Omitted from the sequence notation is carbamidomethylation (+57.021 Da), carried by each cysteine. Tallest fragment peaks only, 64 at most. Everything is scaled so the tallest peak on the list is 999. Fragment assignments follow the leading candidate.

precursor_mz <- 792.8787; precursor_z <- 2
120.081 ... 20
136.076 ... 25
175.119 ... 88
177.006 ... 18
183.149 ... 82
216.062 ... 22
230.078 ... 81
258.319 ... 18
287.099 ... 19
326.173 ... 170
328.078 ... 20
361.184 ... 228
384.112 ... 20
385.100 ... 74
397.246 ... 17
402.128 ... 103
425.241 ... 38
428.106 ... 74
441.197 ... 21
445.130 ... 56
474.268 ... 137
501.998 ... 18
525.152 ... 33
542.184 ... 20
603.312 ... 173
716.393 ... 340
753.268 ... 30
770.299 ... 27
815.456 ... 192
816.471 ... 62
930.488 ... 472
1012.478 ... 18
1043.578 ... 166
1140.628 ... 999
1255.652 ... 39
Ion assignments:
175.119 y1 +R
361.184 y3 +GE
474.268 y4 +I
603.312 y5 +E
716.393 y6 +I
815.456 y7 +V
930.488 y8 +D
1043.578 y9 +I
1140.628 y10 +P
1255.652 y11 +D
216.062 b2 +[Carbamyl]-GD
445.130 b4 +ND
542.184 b5 +P
770.299 b7 +ID
428.106 b4-NH3
525.152 b5-NH3
753.268 b7-NH3
230.078 int. DN
326.173 int. DPI
425.241 int. PIDV
441.197 int. DPID
Proposed peptide: [Carbamyl]-GDNDPIDVIEIGER [0.75]

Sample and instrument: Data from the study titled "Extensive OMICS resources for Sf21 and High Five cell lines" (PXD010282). Organisms in this study: Spodoptera frugiperda and Trichoplusia ni. Conditions of this sample: strain: High Five; material: cells; extract: tryptic peptides, high pH reversed-phase prefractionated; method: MaxQuant Andromeda peak list, HCD FTMS. The protease here was trypsin. Multiply charged fragments may be listed at their singly charged m/z, since the data were charge-deconvoluted.